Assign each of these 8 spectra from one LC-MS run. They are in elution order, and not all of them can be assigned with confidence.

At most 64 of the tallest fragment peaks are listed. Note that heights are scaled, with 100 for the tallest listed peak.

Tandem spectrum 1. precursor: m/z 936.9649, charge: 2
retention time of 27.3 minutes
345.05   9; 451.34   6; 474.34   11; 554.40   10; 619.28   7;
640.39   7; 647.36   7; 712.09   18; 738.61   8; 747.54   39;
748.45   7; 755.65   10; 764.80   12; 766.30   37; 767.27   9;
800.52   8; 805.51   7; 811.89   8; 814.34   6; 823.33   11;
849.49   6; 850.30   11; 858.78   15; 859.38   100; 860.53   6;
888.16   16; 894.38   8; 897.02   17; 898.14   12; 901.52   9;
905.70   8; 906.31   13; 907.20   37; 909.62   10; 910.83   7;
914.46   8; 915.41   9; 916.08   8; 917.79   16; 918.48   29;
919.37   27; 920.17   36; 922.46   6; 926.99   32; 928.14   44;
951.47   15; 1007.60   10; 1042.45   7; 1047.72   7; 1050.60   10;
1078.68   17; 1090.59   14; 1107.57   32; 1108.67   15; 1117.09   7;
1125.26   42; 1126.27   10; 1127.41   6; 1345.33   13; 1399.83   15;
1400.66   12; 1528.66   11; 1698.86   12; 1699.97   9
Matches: not identified

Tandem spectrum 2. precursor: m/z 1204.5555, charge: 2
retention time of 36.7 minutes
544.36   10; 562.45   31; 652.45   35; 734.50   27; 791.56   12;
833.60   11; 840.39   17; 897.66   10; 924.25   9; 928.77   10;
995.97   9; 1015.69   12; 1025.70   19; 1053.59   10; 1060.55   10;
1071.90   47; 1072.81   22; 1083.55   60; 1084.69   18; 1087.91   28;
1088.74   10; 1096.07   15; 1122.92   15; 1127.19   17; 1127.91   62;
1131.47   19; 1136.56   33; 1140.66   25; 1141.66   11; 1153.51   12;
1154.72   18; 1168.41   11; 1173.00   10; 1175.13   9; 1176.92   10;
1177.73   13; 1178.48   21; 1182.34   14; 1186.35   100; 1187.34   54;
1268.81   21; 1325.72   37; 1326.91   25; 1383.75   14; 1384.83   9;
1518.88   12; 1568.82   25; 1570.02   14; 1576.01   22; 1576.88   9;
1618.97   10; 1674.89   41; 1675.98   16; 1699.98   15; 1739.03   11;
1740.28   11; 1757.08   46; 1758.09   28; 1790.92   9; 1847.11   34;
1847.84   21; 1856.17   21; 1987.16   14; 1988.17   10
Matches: {"HQGVMVGMGQKD[Carbamidomethyl]SYVGDEAQSK": "tentative", "HQGVMVGMGQK[Carbamidomethyl]DSYVGDEAQSK": "doubtful", "HQGVMVGMGQKDSYVGD[Carbamidomethyl]EAQSK": "doubtful"}
Same sequence; the site is what is uncertain.
Peak labels (first sequence):
544.36   10 <y5-H2O>; 562.45   31 <y5>; 652.45   35 <b6>; 734.50   27 <y7>; 791.56   12 <?>;
833.60   11 <y8>; 840.39   17 <b8>; 897.66   10 <b9>; 924.25   9 <b17++>; 928.77   10 <y17++>;
995.97   9 <?>; 1015.69   12 <?>; 1025.70   19 <b10>; 1053.59   10 <?>; 1060.55   10 <?>;
1071.90   47 <y20++>; 1072.81   22 <?>; 1083.55   60 <y10>; 1084.69   18 <y10 isotope>; 1087.91   28 <?>;
1088.74   10 <?>; 1096.07   15 <?>; 1122.92   15 <?>; 1127.19   17 <?>; 1127.91   62 <?>;
1131.47   19 <?>; 1136.56   33 <?>; 1140.66   25 <?>; 1141.66   11 <?>; 1153.51   12 <b11>;
1154.72   18 <?>; 1168.41   11 <?>; 1173.00   10 <?>; 1175.13   9 <?>; 1176.92   10 <?>;
1177.73   13 <?>; 1178.48   21 <?>; 1182.34   14 <?>; 1186.35   100 <?>; 1187.34   54 <?>;
1268.81   21 <?>; 1325.72   37 <b12>; 1326.91   25 <b12 isotope>; 1383.75   14 <y12>; 1384.83   9 <y12 isotope>;
1518.88   12 <?>; 1568.82   25 <y14>; 1570.02   14 <y14 isotope>; 1576.01   22 <b14>; 1576.88   9 <b14 isotope>;
1618.97   10 <?>; 1674.89   41 <b15>; 1675.98   16 <b15 isotope>; 1699.98   15 <y15>; 1739.03   11 <?>;
1740.28   11 <?>; 1757.08   46 <y16>; 1758.09   28 <y16 isotope>; 1790.92   9 <?>; 1847.11   34 <b17>;
1847.84   21 <?>; 1856.17   21 <y17>; 1987.16   14 <y18>; 1988.17   10 <y18 isotope>

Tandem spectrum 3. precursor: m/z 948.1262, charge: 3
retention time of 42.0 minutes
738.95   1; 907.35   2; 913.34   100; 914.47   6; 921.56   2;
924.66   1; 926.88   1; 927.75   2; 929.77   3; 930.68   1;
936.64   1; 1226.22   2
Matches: {"HTLIIEGATKADSAEYSAM[Oxidation]TTGGQSSAK as its M+1 isotope": "tentative"}
Peak labels:
738.95   1 <?>; 907.35   2 <?>; 913.34   100 <?>; 914.47   6 <?>; 921.56   2 <?>;
924.66   1 <?>; 926.88   1 <?>; 927.75   2 <?>; 929.77   3 <b18++>; 930.68   1 <?>;
936.64   1 <?>; 1226.22   2 <?>

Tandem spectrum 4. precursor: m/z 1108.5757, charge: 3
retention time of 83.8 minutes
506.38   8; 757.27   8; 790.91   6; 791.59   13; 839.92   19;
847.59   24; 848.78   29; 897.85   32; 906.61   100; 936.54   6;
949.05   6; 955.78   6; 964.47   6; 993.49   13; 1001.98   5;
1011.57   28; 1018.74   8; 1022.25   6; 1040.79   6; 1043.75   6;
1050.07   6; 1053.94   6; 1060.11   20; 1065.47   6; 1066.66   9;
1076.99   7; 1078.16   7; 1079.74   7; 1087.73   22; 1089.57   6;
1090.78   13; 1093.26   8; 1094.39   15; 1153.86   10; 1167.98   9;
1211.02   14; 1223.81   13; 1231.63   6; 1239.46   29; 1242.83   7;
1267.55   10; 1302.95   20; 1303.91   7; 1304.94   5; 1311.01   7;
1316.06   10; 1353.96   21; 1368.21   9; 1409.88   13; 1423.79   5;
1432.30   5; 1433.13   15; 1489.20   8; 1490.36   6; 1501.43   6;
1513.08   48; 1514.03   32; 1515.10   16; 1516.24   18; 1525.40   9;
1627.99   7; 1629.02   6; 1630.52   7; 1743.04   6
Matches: {"HRPDLIDYSKLN[Deamidated]KDDPIGNINLAMEIAEK": "tentative", "HRPDLIDYSKLNKDDPIGN[Deamidated]INLAMEIAEK": "doubtful"}
Same sequence; the site is what is uncertain.
Peak labels (first sequence):
506.38   8 <b4>; 757.27   8 <y14++>; 790.91   6 <?>; 791.59   13 <y7>; 839.92   19 <?>;
847.59   24 <b7>; 848.78   29 <?>; 897.85   32 <b15-H2O++>; 906.61   100 <b15++>; 936.54   6 <?>;
949.05   6 <?>; 955.78   6 <?>; 964.47   6 <?>; 993.49   13 <?>; 1001.98   5 <?>;
1011.57   28 <?>; 1018.74   8 <y9>; 1022.25   6 <?>; 1040.79   6 <?>; 1043.75   6 <?>;
1050.07   6 <?>; 1053.94   6 <?>; 1060.11   20 <b28+++>; 1065.47   6 <?>; 1066.66   9 <?>;
1076.99   7 <?>; 1078.16   7 <?>; 1079.74   7 <b9-H2O>; 1087.73   22 <?>; 1089.57   6 <?>;
1090.78   13 <?>; 1093.26   8 <?>; 1094.39   15 <?>; 1153.86   10 <b20++>; 1167.98   9 <?>;
1211.02   14 <b21++>; 1223.81   13 <?>; 1231.63   6 <?>; 1239.46   29 <y22++>; 1242.83   7 <?>;
1267.55   10 <b22++>; 1302.95   20 <y12 or b23++>; 1303.91   7 <?>; 1304.94   5 <?>; 1311.01   7 <?>;
1316.06   10 <?>; 1353.96   21 <?>; 1368.21   9 <b24++>; 1409.88   13 <y25++>; 1423.79   5 <?>;
1432.30   5 <?>; 1433.13   15 <b25++>; 1489.20   8 <?>; 1490.36   6 <?>; 1501.43   6 <?>;
1513.08   48 <y14>; 1514.03   32 <y14 isotope>; 1515.10   16 <?>; 1516.24   18 <y27++ or b27-H2O++>; 1525.40   9 <?>;
1627.99   7 <y15>; 1629.02   6 <y15 isotope>; 1630.52   7 <?>; 1743.04   6 <y16>

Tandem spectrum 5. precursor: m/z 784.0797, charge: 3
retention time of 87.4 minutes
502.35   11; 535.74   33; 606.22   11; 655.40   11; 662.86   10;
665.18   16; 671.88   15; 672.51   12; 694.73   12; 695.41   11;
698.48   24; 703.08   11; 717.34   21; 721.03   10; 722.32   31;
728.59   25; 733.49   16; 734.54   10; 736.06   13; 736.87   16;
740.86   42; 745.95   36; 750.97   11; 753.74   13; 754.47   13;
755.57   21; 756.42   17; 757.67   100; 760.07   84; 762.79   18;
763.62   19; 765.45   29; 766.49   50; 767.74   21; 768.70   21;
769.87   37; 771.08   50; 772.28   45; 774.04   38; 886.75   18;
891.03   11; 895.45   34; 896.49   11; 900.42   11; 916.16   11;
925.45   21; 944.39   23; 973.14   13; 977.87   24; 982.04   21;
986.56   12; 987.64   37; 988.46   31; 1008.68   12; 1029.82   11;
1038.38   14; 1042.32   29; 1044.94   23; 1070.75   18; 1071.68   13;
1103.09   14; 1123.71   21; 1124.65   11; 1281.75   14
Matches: {"IHFGTTGK[Carbamyl]LASADIETYLLEK": "doubtful", "[Carbamyl]-IHFGTTGKLASADIETYLLEK": "doubtful"}
Same sequence; the site is what is uncertain.
Peak labels (first sequence):
502.35   11 <y4>; 535.74   33 <b10++>; 606.22   11 <?>; 655.40   11 <?>; 662.86   10 <?>;
665.18   16 <?>; 671.88   15 <b13++>; 672.51   12 <?>; 694.73   12 <?>; 695.41   11 <?>;
698.48   24 <?>; 703.08   11 <?>; 717.34   21 <?>; 721.03   10 <?>; 722.32   31 <?>;
728.59   25 <b14++>; 733.49   16 <y13++>; 734.54   10 <?>; 736.06   13 <?>; 736.87   16 <?>;
740.86   42 <?>; 745.95   36 <?>; 750.97   11 <?>; 753.74   13 <?>; 754.47   13 <?>;
755.57   21 <?>; 756.42   17 <?>; 757.67   100 <?>; 760.07   84 <?>; 762.79   18 <?>;
763.62   19 <?>; 765.45   29 <?>; 766.49   50 <y6>; 767.74   21 <?>; 768.70   21 <?>;
769.87   37 <?>; 771.08   50 <?>; 772.28   45 <?>; 774.04   38 <?>; 886.75   18 <?>;
891.03   11 <?>; 895.45   34 <y7>; 896.49   11 <y7 isotope>; 900.42   11 <?>; 916.16   11 <?>;
925.45   21 <?>; 944.39   23 <?>; 973.14   13 <?>; 977.87   24 <?>; 982.04   21 <?>;
986.56   12 <?>; 987.64   37 <?>; 988.46   31 <?>; 1008.68   12 <y8>; 1029.82   11 <?>;
1038.38   14 <b19++>; 1042.32   29 <?>; 1044.94   23 <?>; 1070.75   18 <?>; 1071.68   13 <?>;
1103.09   14 <?>; 1123.71   21 <y9>; 1124.65   11 <y9 isotope>; 1281.75   14 <y11>

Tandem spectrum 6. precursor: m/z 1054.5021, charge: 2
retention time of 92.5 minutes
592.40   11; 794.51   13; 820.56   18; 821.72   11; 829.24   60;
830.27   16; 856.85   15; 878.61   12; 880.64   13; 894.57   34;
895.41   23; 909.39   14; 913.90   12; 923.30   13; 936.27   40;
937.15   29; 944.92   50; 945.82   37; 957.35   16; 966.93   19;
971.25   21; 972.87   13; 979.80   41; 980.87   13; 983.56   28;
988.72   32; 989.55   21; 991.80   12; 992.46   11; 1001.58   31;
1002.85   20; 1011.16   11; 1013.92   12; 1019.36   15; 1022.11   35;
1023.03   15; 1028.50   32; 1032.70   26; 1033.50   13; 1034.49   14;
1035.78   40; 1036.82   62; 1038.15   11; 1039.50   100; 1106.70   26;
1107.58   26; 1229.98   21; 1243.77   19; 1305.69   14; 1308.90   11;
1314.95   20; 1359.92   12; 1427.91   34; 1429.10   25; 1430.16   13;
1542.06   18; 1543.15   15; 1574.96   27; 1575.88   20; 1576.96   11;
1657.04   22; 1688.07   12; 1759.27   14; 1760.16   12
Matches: {"YK[Carboxymethyl]AISEELDHALNDMTSI": "leaning"}
Peak labels:
592.40   11 <?>; 794.51   13 <?>; 820.56   18 <?>; 821.72   11 <?>; 829.24   60 <?>;
830.27   16 <?>; 856.85   15 <?>; 878.61   12 <?>; 880.64   13 <?>; 894.57   34 <?>;
895.41   23 <?>; 909.39   14 <?>; 913.90   12 <?>; 923.30   13 <?>; 936.27   40 <?>;
937.15   29 <?>; 944.92   50 <?>; 945.82   37 <?>; 957.35   16 <?>; 966.93   19 <?>;
971.25   21 <?>; 972.87   13 <?>; 979.80   41 <?>; 980.87   13 <?>; 983.56   28 <y9-H2O>;
988.72   32 <?>; 989.55   21 <?>; 991.80   12 <?>; 992.46   11 <b8>; 1001.58   31 <y9>;
1002.85   20 <?>; 1011.16   11 <?>; 1013.92   12 <?>; 1019.36   15 <?>; 1022.11   35 <?>;
1023.03   15 <?>; 1028.50   32 <?>; 1032.70   26 <?>; 1033.50   13 <?>; 1034.49   14 <?>;
1035.78   40 <?>; 1036.82   62 <?>; 1038.15   11 <?>; 1039.50   100 <?>; 1106.70   26 <?>;
1107.58   26 <?>; 1229.98   21 <y11>; 1243.77   19 <?>; 1305.69   14 <?>; 1308.90   11 <?>;
1314.95   20 <?>; 1359.92   12 <?>; 1427.91   34 <?>; 1429.10   25 <?>; 1430.16   13 <?>;
1542.06   18 <?>; 1543.15   15 <?>; 1574.96   27 <y14>; 1575.88   20 <y14 isotope>; 1576.96   11 <?>;
1657.04   22 <?>; 1688.07   12 <y15>; 1759.27   14 <?>; 1760.16   12 <?>

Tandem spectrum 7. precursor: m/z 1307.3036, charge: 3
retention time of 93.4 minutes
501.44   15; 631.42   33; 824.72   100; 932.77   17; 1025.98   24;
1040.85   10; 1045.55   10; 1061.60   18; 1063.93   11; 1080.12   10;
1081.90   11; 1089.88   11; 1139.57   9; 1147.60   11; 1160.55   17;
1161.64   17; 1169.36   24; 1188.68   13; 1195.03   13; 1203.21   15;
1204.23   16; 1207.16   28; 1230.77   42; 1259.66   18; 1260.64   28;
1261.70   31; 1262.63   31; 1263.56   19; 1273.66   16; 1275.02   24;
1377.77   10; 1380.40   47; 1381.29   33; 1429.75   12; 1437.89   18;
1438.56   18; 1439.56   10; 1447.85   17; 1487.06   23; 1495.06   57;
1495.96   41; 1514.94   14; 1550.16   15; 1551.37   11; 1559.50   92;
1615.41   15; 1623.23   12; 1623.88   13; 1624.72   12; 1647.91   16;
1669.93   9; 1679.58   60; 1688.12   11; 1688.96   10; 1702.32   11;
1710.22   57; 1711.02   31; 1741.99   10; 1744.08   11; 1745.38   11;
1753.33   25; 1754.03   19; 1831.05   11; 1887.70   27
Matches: {"MVALMQEKNDLQLQVQ[Deamidated]SEADSLADAEERC[Carbamidomethyl]DQLIK": "doubtful"}
Peak labels:
501.44   15 <y4>; 631.42   33 <y10++>; 824.72   100 <y14++>; 932.77   17 <?>; 1025.98   24 <?>;
1040.85   10 <?>; 1045.55   10 <b9>; 1061.60   18 <y8>; 1063.93   11 <?>; 1080.12   10 <?>;
1081.90   11 <?>; 1089.88   11 <y19++>; 1139.57   9 <y20++>; 1147.60   11 <?>; 1160.55   17 <b10>;
1161.64   17 <?>; 1169.36   24 <y30+++>; 1188.68   13 <?>; 1195.03   13 <?>; 1203.21   15 <?>;
1204.23   16 <?>; 1207.16   28 <y31+++>; 1230.77   42 <y32+++>; 1259.66   18 <?>; 1260.64   28 <?>;
1261.70   31 <y10>; 1262.63   31 <?>; 1263.56   19 <?>; 1273.66   16 <b11>; 1275.02   24 <?>;
1377.77   10 <?>; 1380.40   47 <y24++>; 1381.29   33 <?>; 1429.75   12 <?>; 1437.89   18 <?>;
1438.56   18 <y25++>; 1439.56   10 <?>; 1447.85   17 <y12>; 1487.06   23 <?>; 1495.06   57 <y26++ or b27++>;
1495.96   41 <?>; 1514.94   14 <b13>; 1550.16   15 <?>; 1551.37   11 <?>; 1559.50   92 <y27++>;
1615.41   15 <?>; 1623.23   12 <?>; 1623.88   13 <y28++>; 1624.72   12 <?>; 1647.91   16 <y14>;
1669.93   9 <?>; 1679.58   60 <?>; 1688.12   11 <y29++>; 1688.96   10 <?>; 1702.32   11 <?>;
1710.22   57 <b30++>; 1711.02   31 <?>; 1741.99   10 <b15>; 1744.08   11 <?>; 1745.38   11 <?>;
1753.33   25 <y30++>; 1754.03   19 <?>; 1831.05   11 <b32++>; 1887.70   27 <b33++>

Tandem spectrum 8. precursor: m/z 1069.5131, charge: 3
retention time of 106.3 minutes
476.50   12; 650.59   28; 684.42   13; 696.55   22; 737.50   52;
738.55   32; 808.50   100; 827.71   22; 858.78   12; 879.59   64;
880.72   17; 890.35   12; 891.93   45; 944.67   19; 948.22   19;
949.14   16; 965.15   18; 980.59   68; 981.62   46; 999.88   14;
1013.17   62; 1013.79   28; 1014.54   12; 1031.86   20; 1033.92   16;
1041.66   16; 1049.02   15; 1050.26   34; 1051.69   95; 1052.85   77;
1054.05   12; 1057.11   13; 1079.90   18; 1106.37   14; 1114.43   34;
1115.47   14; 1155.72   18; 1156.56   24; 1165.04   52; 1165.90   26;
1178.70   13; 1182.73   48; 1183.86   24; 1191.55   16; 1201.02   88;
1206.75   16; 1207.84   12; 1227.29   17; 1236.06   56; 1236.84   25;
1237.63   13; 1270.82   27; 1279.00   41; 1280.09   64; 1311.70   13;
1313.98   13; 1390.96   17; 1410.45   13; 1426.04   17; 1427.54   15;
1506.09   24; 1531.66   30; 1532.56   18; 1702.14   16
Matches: {"DIK[Carbamidomethyl]EKLC[Carbamidomethyl]YVALDFENEMATAASSSSLEK": "doubtful", "DIKEK[Carbamidomethyl]LC[Carbamidomethyl]YVALDFENEMATAASSSSLEK": "doubtful", "[Carbamidomethyl]-DIKEKLC[Carbamidomethyl]YVALDFENEMATAASSSSLEK": "doubtful", "DIKE[Carbamidomethyl]KLC[Carbamidomethyl]YVALDFENEMATAASSSSLEK": "doubtful"}
Same sequence; the site is what is uncertain.
Peak labels (first sequence):
476.50   12 <y4>; 650.59   28 <y6>; 684.42   13 <?>; 696.55   22 <?>; 737.50   52 <y7>;
738.55   32 <y7 isotope>; 808.50   100 <y8>; 827.71   22 <?>; 858.78   12 <?>; 879.59   64 <y9>;
880.72   17 <y9 isotope>; 890.35   12 <?>; 891.93   45 <b14++>; 944.67   19 <b7>; 948.22   19 <?>;
949.14   16 <?>; 965.15   18 <?>; 980.59   68 <y10>; 981.62   46 <y10 isotope>; 999.88   14 <?>;
1013.17   62 <b16++>; 1013.79   28 <?>; 1014.54   12 <?>; 1031.86   20 <?>; 1033.92   16 <?>;
1041.66   16 <y20-H2O++>; 1049.02   15 <?>; 1050.26   34 <?>; 1051.69   95 <y11>; 1052.85   77 <y11 isotope>;
1054.05   12 <?>; 1057.11   13 <?>; 1079.90   18 <?>; 1106.37   14 <?>; 1114.43   34 <b18++>;
1115.47   14 <?>; 1155.72   18 <b19-H2O++>; 1156.56   24 <?>; 1165.04   52 <b19++>; 1165.90   26 <?>;
1178.70   13 <?>; 1182.73   48 <y12>; 1183.86   24 <y12 isotope>; 1191.55   16 <?>; 1201.02   88 <?>;
1206.75   16 <b9>; 1207.84   12 <b9 isotope>; 1227.29   17 <?>; 1236.06   56 <b21++>; 1236.84   25 <?>;
1237.63   13 <?>; 1270.82   27 <?>; 1279.00   41 <b22++>; 1280.09   64 <?>; 1311.70   13 <y13>;
1313.98   13 <b23-H2O++>; 1390.96   17 <b11>; 1410.45   13 <?>; 1426.04   17 <?>; 1427.54   15 <?>;
1506.09   24 <?>; 1531.66   30 <?>; 1532.56   18 <?>; 1702.14   16 <?>

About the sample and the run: The sample was obtained from Mus musculus. Digestion: trypsin. Note that the data were acquired on LTQ Orbitrap Elite with CID fragmentation. Low-resolution MS/MS; allow 0.5 m/z on fragment masses.